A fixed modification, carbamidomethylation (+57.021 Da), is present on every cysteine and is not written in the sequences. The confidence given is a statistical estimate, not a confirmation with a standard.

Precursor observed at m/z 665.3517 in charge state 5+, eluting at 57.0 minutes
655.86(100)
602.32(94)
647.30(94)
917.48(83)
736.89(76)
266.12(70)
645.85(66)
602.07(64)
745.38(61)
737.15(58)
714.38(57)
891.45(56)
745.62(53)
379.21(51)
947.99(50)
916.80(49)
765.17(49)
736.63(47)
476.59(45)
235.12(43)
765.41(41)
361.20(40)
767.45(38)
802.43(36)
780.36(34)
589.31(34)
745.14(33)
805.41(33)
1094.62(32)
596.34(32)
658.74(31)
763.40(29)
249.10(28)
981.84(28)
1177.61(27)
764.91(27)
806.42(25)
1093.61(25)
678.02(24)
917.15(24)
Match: HQLPVNIDARTSGGYTALHLAAMHGHVEVVK via the M+1 peak
Confidence in the match: 90%
Close rivals: none
Chemical formula: C146H233N45O42S
Protein: Ankyrin repeat domain-containing protein SOWAHC (SOWAHC, Q53LP3)
Location: 328-358
Taxon: Homo sapiens
Neutral mass: 3321.722 Da (M+1 peak)
Peak assignments: b2-NH3 at 249.10, b2 at 266.12, b3-H2O at 361.20, b3 at 379.21, y13+++ at 476.59, y11++ at 589.31, y12++ at 645.85, b19+++ at 678.02, y13++ at 714.38, b15++ at 805.41, b17++ at 891.45, b8 at 917.48, b18++ at 947.99, y28+++ at 981.84, y11 at 1177.61

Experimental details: Organism: Homo sapiens. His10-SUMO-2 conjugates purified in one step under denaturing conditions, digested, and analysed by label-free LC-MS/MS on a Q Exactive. The sample: strain: U2OS; treatment: hydroxyurea; time: 24 h; extract: His10-SUMO-2 conjugate purification (denaturing). Enzyme used for proteolysis: trypsin. Precursors were fragmented using HCD.